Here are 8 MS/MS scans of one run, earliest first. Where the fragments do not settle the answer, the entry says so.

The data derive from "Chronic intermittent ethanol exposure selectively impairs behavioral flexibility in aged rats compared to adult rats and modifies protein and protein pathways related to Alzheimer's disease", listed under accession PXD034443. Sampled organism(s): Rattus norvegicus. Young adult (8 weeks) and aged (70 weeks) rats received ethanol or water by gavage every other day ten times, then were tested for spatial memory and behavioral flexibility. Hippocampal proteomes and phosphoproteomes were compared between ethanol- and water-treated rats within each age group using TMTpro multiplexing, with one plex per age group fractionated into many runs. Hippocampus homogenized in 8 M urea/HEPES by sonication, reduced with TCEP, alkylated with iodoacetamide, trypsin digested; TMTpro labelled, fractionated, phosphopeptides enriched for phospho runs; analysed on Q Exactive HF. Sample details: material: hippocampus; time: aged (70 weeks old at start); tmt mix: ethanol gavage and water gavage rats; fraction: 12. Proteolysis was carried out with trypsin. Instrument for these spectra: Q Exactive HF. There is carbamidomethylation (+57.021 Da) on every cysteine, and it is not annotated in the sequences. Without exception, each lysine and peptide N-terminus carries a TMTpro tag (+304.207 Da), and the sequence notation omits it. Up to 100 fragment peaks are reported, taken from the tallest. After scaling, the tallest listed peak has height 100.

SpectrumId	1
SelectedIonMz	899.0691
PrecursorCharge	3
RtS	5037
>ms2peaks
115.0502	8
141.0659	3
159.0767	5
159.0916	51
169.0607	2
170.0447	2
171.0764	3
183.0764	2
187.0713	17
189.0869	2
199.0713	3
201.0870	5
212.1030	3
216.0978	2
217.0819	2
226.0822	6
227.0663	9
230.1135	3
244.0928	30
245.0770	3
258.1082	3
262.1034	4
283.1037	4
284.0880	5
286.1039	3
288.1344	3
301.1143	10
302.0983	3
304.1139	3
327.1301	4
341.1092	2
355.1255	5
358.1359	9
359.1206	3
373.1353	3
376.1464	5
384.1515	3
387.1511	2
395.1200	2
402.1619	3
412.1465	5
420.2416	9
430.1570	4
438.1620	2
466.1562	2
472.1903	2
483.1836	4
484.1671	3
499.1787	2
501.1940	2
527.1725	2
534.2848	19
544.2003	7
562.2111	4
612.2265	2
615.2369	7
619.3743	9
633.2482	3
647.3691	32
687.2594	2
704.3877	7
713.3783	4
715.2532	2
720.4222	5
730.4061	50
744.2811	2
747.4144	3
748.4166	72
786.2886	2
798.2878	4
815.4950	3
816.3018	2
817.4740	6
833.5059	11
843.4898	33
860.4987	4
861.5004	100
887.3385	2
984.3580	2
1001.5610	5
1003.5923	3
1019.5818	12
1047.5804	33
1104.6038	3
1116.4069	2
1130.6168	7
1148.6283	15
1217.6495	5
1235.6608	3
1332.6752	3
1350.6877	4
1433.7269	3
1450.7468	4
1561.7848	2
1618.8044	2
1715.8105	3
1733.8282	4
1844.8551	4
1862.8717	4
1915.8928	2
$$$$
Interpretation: none found

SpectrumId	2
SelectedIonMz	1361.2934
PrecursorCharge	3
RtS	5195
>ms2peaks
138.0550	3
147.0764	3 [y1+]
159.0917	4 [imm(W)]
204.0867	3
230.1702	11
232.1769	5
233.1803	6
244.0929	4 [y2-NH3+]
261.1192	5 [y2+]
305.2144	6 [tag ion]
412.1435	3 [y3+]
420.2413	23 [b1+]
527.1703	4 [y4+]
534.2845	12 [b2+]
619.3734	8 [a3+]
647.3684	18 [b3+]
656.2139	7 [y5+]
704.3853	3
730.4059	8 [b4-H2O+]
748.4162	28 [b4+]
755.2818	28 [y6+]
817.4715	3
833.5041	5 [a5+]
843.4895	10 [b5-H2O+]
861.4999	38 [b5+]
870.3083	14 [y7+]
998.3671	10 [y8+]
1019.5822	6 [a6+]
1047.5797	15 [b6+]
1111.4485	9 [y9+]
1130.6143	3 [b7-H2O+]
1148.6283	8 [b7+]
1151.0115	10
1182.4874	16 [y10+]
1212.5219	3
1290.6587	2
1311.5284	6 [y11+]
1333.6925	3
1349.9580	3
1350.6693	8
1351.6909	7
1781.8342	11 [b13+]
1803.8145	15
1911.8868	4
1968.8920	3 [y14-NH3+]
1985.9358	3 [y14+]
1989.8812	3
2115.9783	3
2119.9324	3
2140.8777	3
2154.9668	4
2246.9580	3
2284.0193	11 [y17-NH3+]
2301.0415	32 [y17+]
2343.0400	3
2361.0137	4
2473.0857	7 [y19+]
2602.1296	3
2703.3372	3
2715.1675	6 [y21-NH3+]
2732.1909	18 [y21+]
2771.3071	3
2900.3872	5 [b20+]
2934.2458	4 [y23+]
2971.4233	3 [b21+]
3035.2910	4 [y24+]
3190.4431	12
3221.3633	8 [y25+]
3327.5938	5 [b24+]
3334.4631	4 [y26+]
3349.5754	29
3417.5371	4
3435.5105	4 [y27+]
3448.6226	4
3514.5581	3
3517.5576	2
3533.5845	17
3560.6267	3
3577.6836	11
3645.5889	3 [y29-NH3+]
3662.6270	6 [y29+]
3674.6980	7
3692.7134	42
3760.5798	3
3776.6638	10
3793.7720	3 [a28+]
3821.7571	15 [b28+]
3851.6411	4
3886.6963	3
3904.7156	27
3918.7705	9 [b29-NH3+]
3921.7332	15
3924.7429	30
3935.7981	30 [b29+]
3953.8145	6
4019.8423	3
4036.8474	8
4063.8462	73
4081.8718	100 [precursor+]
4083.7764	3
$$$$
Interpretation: DNLTLWTSDMQGDGEEQNKEALQDVEDENQ with a sodium ion in place of a proton (+21.982 Da); the site is not settled (good, 90%)

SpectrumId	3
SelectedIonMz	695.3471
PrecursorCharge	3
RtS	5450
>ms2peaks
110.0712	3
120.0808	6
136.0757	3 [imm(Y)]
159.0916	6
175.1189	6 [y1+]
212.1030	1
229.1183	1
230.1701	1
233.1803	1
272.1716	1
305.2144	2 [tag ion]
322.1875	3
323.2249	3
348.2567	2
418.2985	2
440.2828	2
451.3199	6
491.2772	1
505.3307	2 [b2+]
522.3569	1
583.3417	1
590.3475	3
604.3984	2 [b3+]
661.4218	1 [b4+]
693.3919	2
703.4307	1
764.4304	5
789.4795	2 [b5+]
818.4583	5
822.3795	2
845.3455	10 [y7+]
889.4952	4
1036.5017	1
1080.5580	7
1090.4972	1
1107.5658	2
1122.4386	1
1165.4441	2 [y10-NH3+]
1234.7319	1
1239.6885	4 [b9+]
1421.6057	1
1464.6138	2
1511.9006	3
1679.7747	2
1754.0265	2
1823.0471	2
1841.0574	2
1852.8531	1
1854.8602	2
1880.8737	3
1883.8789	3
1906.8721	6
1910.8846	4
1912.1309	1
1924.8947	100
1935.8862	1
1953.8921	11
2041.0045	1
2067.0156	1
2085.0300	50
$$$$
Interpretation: TVVGQITVDMMYGGMR + a sodium ion in place of a proton (+21.982 Da) (site open) (tentative, 40%); anything else (tentative, 60%)

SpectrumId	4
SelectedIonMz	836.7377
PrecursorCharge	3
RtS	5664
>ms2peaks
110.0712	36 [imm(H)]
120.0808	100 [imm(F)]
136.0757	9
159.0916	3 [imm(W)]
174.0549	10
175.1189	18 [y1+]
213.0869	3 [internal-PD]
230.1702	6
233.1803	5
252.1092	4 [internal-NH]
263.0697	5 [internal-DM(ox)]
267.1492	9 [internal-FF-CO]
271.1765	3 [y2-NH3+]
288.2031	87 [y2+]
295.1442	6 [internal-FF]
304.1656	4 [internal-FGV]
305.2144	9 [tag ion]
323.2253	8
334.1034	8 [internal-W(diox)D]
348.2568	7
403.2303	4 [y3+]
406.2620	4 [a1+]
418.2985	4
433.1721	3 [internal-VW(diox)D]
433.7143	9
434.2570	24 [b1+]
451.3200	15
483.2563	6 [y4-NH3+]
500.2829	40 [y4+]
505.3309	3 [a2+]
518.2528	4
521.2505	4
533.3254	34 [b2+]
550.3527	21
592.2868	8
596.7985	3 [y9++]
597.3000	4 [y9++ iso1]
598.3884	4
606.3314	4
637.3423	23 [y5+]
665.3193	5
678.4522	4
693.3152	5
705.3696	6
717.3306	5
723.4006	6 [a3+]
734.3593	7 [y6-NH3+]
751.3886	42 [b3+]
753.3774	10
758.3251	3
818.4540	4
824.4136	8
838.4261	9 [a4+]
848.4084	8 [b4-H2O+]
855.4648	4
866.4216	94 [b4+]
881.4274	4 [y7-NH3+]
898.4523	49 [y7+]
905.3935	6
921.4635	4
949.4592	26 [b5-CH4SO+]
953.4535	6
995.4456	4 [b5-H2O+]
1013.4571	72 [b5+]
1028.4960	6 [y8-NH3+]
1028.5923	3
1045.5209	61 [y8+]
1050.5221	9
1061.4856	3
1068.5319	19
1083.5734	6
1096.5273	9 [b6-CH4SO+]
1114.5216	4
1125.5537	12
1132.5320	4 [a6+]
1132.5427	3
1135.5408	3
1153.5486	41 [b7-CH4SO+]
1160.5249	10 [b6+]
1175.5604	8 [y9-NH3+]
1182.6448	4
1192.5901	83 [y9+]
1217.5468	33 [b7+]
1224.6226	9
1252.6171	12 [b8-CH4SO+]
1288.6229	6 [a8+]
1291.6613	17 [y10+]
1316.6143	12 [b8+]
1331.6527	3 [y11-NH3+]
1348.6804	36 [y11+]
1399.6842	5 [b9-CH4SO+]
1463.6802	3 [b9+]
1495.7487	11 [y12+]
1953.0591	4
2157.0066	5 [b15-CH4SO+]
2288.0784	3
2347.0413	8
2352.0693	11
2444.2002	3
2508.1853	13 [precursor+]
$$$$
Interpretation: EVW(diox)DM(ox)FGVFFFNHPDLR (good, 90%)
PTMs: dioxidation on W3 and oxidation on M5
Residues whose order the peaks leave open: F11-N12

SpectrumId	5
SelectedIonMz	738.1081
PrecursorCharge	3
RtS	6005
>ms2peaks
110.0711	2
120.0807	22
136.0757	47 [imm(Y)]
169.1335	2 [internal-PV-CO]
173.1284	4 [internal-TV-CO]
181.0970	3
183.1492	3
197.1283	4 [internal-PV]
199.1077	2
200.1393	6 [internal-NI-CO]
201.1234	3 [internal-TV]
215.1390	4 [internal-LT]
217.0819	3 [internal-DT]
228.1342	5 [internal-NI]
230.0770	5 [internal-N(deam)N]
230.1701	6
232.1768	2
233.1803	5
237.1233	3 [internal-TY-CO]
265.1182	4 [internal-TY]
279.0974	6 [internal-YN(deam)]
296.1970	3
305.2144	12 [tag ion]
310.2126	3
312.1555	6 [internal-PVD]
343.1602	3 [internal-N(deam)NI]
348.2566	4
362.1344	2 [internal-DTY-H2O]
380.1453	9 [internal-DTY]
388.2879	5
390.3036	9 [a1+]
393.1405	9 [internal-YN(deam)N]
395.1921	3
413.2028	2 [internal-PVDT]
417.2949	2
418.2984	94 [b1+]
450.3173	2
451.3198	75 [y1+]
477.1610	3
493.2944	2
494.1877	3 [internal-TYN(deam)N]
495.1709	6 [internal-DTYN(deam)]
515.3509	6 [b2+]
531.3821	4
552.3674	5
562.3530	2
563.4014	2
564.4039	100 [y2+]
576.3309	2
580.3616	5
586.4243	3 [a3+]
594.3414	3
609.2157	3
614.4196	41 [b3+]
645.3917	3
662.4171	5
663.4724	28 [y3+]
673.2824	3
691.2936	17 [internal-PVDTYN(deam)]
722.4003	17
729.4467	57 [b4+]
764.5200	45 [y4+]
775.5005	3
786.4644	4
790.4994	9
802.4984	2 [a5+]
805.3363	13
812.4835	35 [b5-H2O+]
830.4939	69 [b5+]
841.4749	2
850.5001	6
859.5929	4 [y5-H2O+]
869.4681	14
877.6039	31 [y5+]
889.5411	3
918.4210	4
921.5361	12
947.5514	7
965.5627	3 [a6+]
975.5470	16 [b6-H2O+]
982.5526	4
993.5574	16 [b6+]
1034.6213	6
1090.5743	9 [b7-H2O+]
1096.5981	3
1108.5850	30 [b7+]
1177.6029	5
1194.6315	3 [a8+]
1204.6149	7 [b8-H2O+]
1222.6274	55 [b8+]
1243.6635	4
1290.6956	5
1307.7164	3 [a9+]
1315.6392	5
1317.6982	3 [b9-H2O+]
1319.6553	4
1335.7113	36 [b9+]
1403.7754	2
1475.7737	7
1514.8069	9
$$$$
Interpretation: IPVDTYN(deam)NILTVLK (good, 95%)
PTMs: deamidation on N7
Residues whose order the peaks leave open: none

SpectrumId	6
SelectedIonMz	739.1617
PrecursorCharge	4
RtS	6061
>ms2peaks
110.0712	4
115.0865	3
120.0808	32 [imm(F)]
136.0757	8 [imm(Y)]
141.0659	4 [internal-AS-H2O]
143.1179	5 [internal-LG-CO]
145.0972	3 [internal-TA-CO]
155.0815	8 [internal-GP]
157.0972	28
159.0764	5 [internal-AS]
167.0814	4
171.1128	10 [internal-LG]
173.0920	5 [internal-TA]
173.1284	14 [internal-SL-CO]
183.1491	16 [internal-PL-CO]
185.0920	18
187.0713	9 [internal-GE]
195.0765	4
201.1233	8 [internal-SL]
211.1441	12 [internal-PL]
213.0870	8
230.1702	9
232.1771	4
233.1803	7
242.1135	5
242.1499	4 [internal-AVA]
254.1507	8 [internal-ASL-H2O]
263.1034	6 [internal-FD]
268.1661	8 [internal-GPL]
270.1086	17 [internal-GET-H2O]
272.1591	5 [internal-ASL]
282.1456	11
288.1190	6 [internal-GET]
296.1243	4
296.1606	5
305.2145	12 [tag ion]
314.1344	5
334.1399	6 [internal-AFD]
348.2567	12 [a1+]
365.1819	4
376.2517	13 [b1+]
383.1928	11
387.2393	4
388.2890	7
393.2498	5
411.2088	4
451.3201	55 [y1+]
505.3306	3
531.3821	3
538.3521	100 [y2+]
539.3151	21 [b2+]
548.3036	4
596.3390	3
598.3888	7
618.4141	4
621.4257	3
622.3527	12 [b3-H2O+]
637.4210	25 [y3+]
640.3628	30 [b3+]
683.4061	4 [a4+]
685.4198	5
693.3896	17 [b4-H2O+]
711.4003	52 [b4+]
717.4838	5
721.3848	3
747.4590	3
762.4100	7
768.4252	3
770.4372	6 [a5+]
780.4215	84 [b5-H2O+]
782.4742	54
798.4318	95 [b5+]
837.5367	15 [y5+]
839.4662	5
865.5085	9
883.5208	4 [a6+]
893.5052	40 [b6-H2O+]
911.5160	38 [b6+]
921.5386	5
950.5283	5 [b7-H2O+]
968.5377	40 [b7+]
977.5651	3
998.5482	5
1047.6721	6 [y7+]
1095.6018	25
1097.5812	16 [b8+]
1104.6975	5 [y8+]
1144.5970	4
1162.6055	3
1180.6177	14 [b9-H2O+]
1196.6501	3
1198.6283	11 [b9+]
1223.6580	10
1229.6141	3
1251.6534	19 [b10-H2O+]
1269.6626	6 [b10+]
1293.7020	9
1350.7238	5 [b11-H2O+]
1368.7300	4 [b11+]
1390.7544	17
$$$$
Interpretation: AYTASLGETAVAFDFGPLVTVSK isolated at M+1 (firm, 99%)
PTMs: only the fixed ones
Residues whose order the peaks leave open: A12-F15, P17-L18, V19-T20

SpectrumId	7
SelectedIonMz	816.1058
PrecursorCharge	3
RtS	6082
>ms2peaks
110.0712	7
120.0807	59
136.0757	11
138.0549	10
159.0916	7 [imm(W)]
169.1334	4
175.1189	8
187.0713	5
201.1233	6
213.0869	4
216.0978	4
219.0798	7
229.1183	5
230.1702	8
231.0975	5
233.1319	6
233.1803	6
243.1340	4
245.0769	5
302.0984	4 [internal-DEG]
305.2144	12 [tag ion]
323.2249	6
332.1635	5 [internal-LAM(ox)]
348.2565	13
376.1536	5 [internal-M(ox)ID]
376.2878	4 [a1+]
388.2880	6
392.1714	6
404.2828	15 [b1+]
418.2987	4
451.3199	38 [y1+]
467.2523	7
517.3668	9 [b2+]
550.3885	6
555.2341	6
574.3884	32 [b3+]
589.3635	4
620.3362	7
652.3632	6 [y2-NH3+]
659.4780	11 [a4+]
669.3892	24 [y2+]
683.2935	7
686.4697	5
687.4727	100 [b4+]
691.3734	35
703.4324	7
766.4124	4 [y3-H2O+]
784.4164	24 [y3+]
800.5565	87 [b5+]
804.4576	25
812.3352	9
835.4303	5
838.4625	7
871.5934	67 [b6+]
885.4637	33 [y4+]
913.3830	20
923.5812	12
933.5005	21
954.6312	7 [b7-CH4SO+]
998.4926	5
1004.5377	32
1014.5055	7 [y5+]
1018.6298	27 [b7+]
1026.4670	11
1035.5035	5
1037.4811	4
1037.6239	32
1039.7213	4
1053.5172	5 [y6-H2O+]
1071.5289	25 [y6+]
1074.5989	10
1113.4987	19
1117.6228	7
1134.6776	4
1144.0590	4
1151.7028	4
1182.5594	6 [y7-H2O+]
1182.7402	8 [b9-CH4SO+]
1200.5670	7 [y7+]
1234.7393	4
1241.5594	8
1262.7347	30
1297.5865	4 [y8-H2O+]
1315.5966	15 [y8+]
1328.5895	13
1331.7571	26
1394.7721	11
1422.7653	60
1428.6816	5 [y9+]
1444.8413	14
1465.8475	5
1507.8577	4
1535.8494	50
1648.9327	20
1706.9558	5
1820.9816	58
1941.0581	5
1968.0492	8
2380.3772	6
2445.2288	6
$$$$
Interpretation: VLGILAM(ox)IDEGETDW(diox)K (good, 90%)
PTMs: oxidation on M7 and dioxidation on W15
Residues whose order the peaks leave open: none

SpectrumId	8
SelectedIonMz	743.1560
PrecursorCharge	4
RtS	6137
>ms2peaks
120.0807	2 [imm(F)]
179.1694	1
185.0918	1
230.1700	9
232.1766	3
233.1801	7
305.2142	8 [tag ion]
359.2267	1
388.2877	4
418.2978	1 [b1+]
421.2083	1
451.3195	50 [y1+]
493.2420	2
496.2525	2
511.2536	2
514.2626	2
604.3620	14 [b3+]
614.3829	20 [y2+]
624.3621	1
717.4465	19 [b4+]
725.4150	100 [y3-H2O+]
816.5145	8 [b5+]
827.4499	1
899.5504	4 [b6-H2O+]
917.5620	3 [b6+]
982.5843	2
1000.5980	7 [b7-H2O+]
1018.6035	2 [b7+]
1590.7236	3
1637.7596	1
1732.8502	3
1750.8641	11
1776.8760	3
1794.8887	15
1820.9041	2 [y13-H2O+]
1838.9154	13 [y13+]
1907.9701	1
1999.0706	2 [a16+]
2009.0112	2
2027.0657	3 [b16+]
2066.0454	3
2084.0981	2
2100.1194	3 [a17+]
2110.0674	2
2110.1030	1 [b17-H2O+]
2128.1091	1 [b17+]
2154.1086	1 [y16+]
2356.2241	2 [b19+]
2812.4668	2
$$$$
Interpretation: LGEIVTTIPTIGFNVETVEYK with a calcium ion in place of two protons (+37.947 Da); the site is not settled (good, 90%)